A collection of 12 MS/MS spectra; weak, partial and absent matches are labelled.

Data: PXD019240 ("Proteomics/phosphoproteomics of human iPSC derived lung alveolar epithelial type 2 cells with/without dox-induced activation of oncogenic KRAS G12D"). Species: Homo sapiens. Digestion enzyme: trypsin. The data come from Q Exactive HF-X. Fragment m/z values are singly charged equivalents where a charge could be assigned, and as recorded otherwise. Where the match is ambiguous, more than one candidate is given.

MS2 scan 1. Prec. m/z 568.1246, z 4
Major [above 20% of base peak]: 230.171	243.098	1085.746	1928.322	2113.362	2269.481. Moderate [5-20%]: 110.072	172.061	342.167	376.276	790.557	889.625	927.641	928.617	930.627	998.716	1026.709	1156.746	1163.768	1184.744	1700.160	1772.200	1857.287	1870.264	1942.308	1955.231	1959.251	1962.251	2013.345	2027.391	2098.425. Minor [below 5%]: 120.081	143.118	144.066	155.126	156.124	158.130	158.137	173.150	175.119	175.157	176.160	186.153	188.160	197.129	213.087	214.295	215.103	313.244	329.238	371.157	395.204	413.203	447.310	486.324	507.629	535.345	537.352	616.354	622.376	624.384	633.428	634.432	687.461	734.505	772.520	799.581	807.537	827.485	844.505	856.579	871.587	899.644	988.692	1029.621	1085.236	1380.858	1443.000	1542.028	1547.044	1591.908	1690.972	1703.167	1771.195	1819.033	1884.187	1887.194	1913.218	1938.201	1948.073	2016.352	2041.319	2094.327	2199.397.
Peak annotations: {"y(1)": 376.276, "y(3)": 790.557, "y(4)": 889.625, "y(5)": 988.692, "y(6)": 1085.746, "y(7)": 1443.000, "b(6)": 827.485, "b(7)": 1184.744, "b(9)": 1380.858, "a(7)": 1156.746, "prec": 2269.481, "intact tag": 230.171}
ID: [+229.1629]-AAVAGK[+100.0160]K[+229.1629]PVVGK[+229.1629]K[+229.1629]
Posterior probability: 0.35
Runners-up: none found

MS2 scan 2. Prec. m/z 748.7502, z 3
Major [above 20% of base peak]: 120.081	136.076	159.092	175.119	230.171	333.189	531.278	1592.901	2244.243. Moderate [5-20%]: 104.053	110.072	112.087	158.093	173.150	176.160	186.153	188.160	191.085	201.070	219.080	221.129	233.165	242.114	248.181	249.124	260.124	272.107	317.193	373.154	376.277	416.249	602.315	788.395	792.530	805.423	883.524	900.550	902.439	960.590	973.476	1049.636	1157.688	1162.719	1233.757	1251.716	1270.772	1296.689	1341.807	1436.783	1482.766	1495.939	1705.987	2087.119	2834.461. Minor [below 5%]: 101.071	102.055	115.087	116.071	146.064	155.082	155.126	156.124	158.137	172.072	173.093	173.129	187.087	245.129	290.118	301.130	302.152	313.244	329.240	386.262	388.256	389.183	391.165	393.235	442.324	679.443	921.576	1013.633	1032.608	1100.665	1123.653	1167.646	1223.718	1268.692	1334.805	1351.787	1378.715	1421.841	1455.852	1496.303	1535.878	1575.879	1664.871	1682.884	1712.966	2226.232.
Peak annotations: {"y(1)": 175.119, "y(3)": 317.193, "y(6)": 900.550, "y(7)": 1013.633, "y(8)": 1100.665, "y(9)": 1157.688, "y(10)": 1270.772, "y(11)": 1341.807, "y(12)": 1455.852, "y(14)": 1712.966, "b(1)": 416.249, "b(2)": 531.278, "b(3)": 602.315, "b(4)": 788.395, "b(5)": 902.439, "b(6)": 973.476, "y(1)-NH3": 158.093, "y(6)-NH3": 883.524, "a(1)": 388.256, "internal DAW": 373.154, "imm(E)": 102.055, "imm(R-NH3)": 112.087, "imm(W)": 159.092, "intact tag": 230.171}
ID: [+229.1629]-WDAWNALGSLPK[+229.1629]EAAR as its M+1 isotope
Posterior probability: 0.99
Runners-up: none found
Calculated monoisotopic mass: 2242.2264 Da
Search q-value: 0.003

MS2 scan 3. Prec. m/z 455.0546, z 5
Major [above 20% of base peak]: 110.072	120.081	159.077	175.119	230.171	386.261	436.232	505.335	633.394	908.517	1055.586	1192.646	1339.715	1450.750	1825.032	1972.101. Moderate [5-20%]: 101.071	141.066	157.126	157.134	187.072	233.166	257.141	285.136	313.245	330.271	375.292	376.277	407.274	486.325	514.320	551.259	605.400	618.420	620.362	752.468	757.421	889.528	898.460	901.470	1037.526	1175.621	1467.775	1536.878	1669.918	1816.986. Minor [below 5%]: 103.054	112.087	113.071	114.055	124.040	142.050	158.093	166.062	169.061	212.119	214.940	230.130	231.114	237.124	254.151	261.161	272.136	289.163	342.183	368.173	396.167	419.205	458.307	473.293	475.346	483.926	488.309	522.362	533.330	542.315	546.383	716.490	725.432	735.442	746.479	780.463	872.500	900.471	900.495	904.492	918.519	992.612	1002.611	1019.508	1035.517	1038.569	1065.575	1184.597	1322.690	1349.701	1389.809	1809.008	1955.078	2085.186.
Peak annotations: {"y(1)": 175.119, "y(2)": 289.163, "y(3)": 436.232, "y(4)": 551.259, "y(5)": 908.517, "y(6)": 1055.586, "y(7)": 1192.646, "y(8)": 1339.715, "y(9)": 1467.775, "y(10)": 1825.032, "y(11)": 1972.101, "y(12)": 2085.186, "b(2)": 187.072, "b(11)++": 918.519, "y(1)-NH3": 158.093, "y(2)-NH3": 272.136, "y(3)-NH3": 419.205, "y(6)-NH3": 1038.569, "y(7)-NH3": 1175.621, "y(8)-NH3": 1322.690, "y(9)-NH3": 1450.750, "y(11)-NH3": 1955.078, "b(2)-H2O": 169.061, "a(2)": 159.077, "internal IF-CO": 233.166, "internal FH-CO": 257.141, "internal IF": 261.161, "internal FH": 285.136, "internal K[+229.1629]D": 473.293, "internal K[+229.1629]Q": 486.325, "internal FK[+229.1629]": 505.335, "internal IFK[+229.1629]": 618.420, "internal FK[+229.1629]D": 620.362, "internal FK[+229.1629]Q": 633.394, "internal IFK[+229.1629]Q": 746.479, "internal HFK[+229.1629]D": 757.421, "internal FK[+229.1629]QF": 780.463, "imm(Q)": 101.071, "imm(H)": 110.072, "imm(R-NH3)": 112.087, "imm(F)": 120.081, "intact tag": 230.171}
ID: DAIFK[+229.1629]QFHFK[+229.1629]DFNR
Posterior probability: 0.99
Runners-up: none found
Calculated monoisotopic mass: 2270.2366 Da
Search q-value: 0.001

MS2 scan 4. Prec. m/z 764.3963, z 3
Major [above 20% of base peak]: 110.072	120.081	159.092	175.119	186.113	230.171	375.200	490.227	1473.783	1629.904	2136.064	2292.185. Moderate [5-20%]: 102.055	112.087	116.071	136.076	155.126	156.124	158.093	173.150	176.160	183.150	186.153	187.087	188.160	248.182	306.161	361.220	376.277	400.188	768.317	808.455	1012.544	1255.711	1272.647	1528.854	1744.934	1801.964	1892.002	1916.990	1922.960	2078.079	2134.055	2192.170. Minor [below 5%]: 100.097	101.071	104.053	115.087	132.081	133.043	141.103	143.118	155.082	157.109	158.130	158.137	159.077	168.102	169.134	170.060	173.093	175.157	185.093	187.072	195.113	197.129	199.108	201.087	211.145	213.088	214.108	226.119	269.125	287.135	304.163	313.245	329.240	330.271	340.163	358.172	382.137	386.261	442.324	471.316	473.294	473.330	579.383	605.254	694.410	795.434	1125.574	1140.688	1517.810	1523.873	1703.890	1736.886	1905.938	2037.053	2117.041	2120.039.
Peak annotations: {"y(1)": 175.119, "y(2)": 304.163, "y(3)": 375.200, "y(4)": 490.227, "y(5)": 605.254, "y(6)": 768.317, "y(7)": 1125.574, "y(8)": 1272.647, "b(7)": 1523.873, "b(9)": 1801.964, "b(10)": 1916.990, "y(1)-H2O": 157.109, "y(1)-NH3": 158.093, "y(2)-NH3": 287.135, "y(3)-NH3": 358.172, "imm(E)": 102.055, "imm(R-NH3)": 112.087, "imm(F)": 120.081, "imm(Y)": 136.076, "imm(W)": 159.092, "intact tag": 230.171}
ID: [+229.1629]-IWFDK[+100.0160]FK[+229.1629]YDDAER
Posterior probability: 0.80
Runners-up: none found

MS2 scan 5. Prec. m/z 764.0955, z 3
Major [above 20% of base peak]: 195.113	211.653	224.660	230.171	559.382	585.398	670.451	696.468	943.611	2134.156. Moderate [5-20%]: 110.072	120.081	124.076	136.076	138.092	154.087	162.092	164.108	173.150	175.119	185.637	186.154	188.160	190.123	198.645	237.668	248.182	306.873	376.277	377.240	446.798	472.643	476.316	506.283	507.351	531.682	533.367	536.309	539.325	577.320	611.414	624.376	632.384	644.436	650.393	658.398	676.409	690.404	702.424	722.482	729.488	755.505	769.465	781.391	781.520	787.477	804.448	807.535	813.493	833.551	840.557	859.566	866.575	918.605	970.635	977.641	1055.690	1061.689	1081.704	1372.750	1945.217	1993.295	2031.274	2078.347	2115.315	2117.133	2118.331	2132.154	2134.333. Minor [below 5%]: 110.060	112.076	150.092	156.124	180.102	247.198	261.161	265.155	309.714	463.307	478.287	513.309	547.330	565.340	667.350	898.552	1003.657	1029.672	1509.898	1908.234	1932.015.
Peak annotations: {"y(1)": 376.277, "y(2)": 536.309, "y(3)": 667.350, "y(4)": 781.391, "y(7)": 1372.750, "b(1)": 377.240, "b(2)": 506.283, "b(3)": 577.320, "b(4)": 690.404, "b(5)": 804.448, "a(2)": 478.287, "imm(F)": 120.081, "intact tag": 230.171}
ID: [+229.1629]-FEALNLSFK[+229.1629]NMC[+57.0215]K[+229.1629] as its M+1 isotope
Posterior probability: 0.90
Runners-up: none found
Calculated monoisotopic mass: 2288.2630 Da
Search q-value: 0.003

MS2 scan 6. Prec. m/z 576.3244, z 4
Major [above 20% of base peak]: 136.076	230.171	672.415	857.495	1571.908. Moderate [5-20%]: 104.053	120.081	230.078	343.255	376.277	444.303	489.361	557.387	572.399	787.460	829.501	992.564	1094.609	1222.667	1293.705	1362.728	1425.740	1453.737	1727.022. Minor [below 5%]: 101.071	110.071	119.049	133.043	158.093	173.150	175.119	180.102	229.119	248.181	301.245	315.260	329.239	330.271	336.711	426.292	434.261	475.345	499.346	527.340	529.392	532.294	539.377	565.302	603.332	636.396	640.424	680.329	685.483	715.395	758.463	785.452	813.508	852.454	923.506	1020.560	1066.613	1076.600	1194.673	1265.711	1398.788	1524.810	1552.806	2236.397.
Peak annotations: {"y(1)": 376.277, "y(2)": 489.361, "y(3)": 636.396, "b(2)": 434.261, "b(3)": 565.302, "b(4)": 680.329, "b(6)": 1094.609, "b(7)": 1222.667, "b(8)": 1293.705, "b(9)": 1453.737, "b(10)": 1552.806, "y(3)-CH4SO": 572.399, "y(4)-CH4SO": 685.483, "b(6)-H2O": 1076.600, "a(6)": 1066.613, "a(7)": 1194.673, "a(8)": 1265.711, "a(9)": 1425.740, "a(10)": 1524.810, "imm(Q)": 101.071, "imm(M)": 104.053, "imm(F)": 120.081, "imm(C(cam))": 133.043, "intact tag": 230.171}
ID: [+229.1629]-GFMDGK[+229.1629]QAC[+57.0215]VLM[+15.9949]IK[+229.1629] as its M+1 isotope
Posterior probability: 0.99
Runners-up: none found
Calculated monoisotopic mass: 2300.2663 Da
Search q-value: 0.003

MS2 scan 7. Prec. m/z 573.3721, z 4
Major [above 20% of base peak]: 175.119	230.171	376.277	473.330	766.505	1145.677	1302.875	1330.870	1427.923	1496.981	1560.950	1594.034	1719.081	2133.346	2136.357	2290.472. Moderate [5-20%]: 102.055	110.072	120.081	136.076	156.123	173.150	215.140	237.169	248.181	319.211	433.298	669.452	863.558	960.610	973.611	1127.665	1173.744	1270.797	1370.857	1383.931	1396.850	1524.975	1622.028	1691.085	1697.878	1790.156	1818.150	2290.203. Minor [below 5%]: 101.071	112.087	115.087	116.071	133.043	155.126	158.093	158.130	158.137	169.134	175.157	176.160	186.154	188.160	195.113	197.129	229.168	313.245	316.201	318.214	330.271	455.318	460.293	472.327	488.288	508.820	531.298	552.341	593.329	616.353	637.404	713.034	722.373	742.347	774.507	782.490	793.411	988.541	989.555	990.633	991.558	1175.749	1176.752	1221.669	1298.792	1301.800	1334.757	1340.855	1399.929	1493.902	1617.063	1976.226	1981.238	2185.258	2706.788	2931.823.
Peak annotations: {"y(1)": 376.277, "y(2)": 473.330, "y(2)++": 237.169, "y(4)": 669.452, "y(5)": 766.505, "y(6)": 863.558, "y(7)": 960.610, "b(3)": 616.353, "b(4)": 973.611, "b(5)": 1330.870, "b(6)": 1427.923, "b(7)": 1524.975, "b(8)": 1622.028, "b(9)": 1719.081, "b(10)": 1818.150, "y(2)-H2O": 455.318, "a(1)": 330.271, "a(5)": 1302.875, "a(6)": 1399.929, "a(7)": 1496.981, "a(8)": 1594.034, "a(9)": 1691.085, "a(10)": 1790.156, "prec": 2290.472, "internal PPPPV": 488.288, "imm(E)": 102.055, "intact tag": 230.171}
ID: [+229.1629]-KEEK[+229.1629]K[+229.1629]PPPPVPK[+229.1629]
Posterior probability: 0.85
Runners-up: K[+229.1629]EEK[+229.1629]K[+229.1629]PPPPVPK[+229.1629] - 0.10
These differ only in where the modification sits.
Calculated monoisotopic mass: 2289.4596 Da

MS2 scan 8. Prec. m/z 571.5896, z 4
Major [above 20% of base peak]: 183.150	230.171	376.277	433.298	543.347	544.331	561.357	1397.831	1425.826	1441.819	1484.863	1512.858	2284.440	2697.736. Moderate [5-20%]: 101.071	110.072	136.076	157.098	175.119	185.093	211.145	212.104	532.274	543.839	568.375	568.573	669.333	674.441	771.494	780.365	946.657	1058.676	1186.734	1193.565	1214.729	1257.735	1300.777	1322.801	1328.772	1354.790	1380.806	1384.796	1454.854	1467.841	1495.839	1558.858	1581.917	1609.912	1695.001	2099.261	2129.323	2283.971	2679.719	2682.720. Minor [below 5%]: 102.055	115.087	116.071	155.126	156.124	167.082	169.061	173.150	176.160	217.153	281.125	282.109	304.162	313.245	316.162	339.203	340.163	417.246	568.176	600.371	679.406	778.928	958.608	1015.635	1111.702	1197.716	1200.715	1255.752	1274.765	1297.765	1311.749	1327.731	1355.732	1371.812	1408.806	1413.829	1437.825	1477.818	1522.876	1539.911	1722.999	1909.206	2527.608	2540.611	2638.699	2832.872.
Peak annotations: {"y(1)": 376.277, "y(2)": 433.298, "y(2)++": 217.153, "y(3)": 561.357, "y(4)": 674.441, "y(5)": 771.494, "y(14)": 2099.261, "b(2)": 185.093, "b(8)": 1255.752, "b(9)": 1384.796, "b(10)": 1441.819, "b(11)": 1512.858, "b(12)": 1609.912, "b(13)": 1722.999, "y(3)-H2O": 543.347, "y(3)-NH3": 544.331, "b(2)-H2O": 167.082, "b(3)-H2O": 281.125, "b(3)-NH3": 282.109, "b(11)-NH3": 1495.839, "a(2)": 157.098, "a(10)": 1413.829, "a(11)": 1484.863, "a(12)": 1581.917, "a(13)": 1695.001, "internal PIQ": 339.203, "internal PNQ": 340.163, "internal PNQGK[+229.1629]K[+229.1629]": 1111.702, "imm(Q)": 101.071, "imm(E)": 102.055, "intact tag": 230.171}
ID: SPNQGK[+229.1629]K[+229.1629]GEGAPIQGK[+229.1629]
Posterior probability: 0.99
Runners-up: none found
Calculated monoisotopic mass: 2282.3315 Da
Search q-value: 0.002

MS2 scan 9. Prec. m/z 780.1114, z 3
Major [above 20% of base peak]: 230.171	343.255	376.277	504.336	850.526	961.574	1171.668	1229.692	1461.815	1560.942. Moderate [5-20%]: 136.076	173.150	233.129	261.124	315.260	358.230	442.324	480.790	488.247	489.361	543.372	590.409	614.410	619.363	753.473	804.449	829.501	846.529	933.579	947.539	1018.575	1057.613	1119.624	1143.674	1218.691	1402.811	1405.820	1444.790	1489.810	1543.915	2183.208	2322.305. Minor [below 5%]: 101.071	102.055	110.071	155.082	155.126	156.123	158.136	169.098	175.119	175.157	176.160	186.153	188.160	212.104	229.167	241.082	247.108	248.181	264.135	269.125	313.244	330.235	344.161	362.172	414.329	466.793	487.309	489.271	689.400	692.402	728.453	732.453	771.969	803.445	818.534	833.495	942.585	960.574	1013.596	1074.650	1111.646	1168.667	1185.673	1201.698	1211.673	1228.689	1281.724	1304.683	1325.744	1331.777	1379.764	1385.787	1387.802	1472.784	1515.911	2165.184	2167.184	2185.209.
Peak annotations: {"y(1)": 376.277, "y(2)": 489.361, "y(3)": 590.409, "y(4)": 753.473, "y(5)": 850.526, "y(6)": 1013.596, "b(1)": 358.230, "b(2)": 489.271, "b(3)": 846.529, "b(4)": 960.574, "b(4)++": 480.790, "b(6)": 1171.668, "b(7)": 1228.689, "b(8)": 1325.744, "y(5)-NH3": 833.495, "b(3)-NH3": 829.501, "b(7)-NH3": 1211.673, "a(1)": 330.235, "a(3)": 818.534, "a(6)": 1143.674, "internal PNG": 269.125, "internal PYT-H2O": 344.161, "internal PYT": 362.172, "imm(Q)": 101.071, "imm(Y)": 136.076, "intact tag": 230.171}
ID: [+229.1629]-QMK[+229.1629]NPNGPYPYTLK[+229.1629]
Posterior probability: 0.99
Runners-up: none found
Calculated monoisotopic mass: 2337.3124 Da
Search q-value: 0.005
Termini: one end was not made by the enzyme

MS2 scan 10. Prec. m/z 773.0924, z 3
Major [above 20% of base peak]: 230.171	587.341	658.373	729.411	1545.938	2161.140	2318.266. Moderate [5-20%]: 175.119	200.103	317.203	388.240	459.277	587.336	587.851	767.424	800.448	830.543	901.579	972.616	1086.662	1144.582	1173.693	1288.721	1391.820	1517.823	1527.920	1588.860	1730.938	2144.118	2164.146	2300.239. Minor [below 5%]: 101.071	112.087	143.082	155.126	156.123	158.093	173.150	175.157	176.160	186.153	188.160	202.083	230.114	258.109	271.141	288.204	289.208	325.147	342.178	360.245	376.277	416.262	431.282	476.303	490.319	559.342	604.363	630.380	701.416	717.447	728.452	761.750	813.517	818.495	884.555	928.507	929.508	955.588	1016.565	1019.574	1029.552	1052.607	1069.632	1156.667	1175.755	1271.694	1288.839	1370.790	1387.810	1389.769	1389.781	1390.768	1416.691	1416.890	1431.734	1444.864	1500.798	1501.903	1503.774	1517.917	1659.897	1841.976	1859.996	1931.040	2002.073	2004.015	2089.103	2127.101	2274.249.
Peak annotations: {"y(1)": 175.119, "y(2)": 288.204, "y(3)": 416.262, "y(5)": 830.543, "y(6)": 901.579, "y(7)": 972.616, "y(8)": 1086.662, "y(9)": 1173.693, "y(10)": 1288.721, "y(11)": 1389.769, "y(12)": 1517.823, "y(13)": 1588.860, "y(14)": 1659.897, "y(15)": 1730.938, "b(1)": 317.203, "b(2)": 388.240, "b(3)": 459.277, "b(4)": 587.336, "b(5)": 658.373, "b(6)": 729.411, "b(7)": 800.448, "b(8)": 928.507, "b(9)": 1029.552, "b(10)": 1144.582, "b(13)": 1416.691, "y(1)-NH3": 158.093, "y(5)-NH3": 813.517, "y(6)-NH3": 884.555, "y(7)-NH3": 955.588, "y(8)-NH3": 1069.632, "y(9)-NH3": 1156.667, "y(10)-NH3": 1271.694, "y(12)-NH3": 1500.798, "y(16)-NH3": 1841.976, "a(1)": 289.208, "a(2)": 360.245, "a(3)": 431.282, "a(4)": 559.342, "a(5)": 630.380, "a(6)": 701.416, "prec-NH3+++": 767.424, "internal AA": 143.082, "internal AQ": 200.103, "internal SN": 202.083, "internal QT": 230.114, "internal AAQ": 271.141, "internal AAQA": 342.178, "imm(Q)": 101.071, "imm(R-NH3)": 112.087, "intact tag": 230.171, "b(8) iso1": 929.508, "y(11) iso1": 1390.768}
ID: [+229.1629]-SAAQAAAQTN[+0.9840]SNAAGK[+229.1629]QLR
Posterior probability: 0.99
Runners-up: none found
Calculated monoisotopic mass: 2316.2552 Da
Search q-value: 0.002

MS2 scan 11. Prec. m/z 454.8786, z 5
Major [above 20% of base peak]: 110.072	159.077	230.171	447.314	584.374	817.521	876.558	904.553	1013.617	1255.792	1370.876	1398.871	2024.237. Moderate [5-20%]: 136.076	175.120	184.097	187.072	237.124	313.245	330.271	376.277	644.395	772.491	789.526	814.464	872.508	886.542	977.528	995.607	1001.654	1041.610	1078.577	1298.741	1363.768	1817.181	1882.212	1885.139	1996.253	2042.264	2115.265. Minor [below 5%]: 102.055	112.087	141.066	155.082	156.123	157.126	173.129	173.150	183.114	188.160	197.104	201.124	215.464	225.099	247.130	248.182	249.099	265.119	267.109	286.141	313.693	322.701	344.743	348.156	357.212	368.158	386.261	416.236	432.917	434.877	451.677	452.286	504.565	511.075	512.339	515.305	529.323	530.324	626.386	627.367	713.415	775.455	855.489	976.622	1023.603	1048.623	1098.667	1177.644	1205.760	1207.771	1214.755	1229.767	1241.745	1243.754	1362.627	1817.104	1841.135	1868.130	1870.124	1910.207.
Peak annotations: {"y(1)": 376.277, "y(4)": 775.455, "y(5)": 872.508, "y(6)": 1229.767, "b(2)++": 344.743, "b(3)": 817.521, "b(4)": 904.553, "b(5)": 1041.610, "b(6)": 1398.871, "b(4)-H2O": 886.542, "b(5)-H2O": 1023.603, "a(3)": 789.526, "a(4)": 876.558, "a(5)": 1013.617, "a(6)": 1370.876, "internal K[+229.1629]PG": 512.339, "imm(E)": 102.055, "imm(H)": 110.072, "intact tag": 230.171}
ID: [+229.1629]-K[+229.1629]TESHK[+229.1629]PGK[+100.0160]NK[+229.1629]
Posterior probability: 0.90
Runners-up: none found
Calculated monoisotopic mass: 2269.3566 Da
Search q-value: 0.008

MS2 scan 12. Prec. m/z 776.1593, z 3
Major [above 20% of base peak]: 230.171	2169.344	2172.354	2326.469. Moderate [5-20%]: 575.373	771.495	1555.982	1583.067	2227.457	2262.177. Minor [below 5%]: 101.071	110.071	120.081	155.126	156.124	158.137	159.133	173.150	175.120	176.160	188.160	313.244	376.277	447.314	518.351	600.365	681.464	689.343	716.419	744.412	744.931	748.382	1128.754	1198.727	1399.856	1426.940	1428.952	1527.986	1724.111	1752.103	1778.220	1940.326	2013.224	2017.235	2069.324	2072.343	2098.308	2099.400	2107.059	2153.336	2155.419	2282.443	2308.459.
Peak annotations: {"y(1)": 376.277, "y(2)": 447.314, "y(3)": 518.351, "y(4)": 575.373, "y(6)": 771.495, "y(7)": 1128.754, "y(9)": 1583.067, "b(5)": 744.412, "b(7)": 1198.727, "b(8)": 1555.982, "b(10)": 1752.103, "a(5)": 716.419, "a(8)": 1527.986, "a(10)": 1724.111, "prec": 2326.469, "intact tag": 230.171}
ID: [+229.1629]-AGGTK[+100.0160]PK[+229.1629]K[+229.1629]PVGAAK[+229.1629]
Posterior probability: 0.85
Runners-up: none found
Calculated monoisotopic mass: 2325.4555 Da
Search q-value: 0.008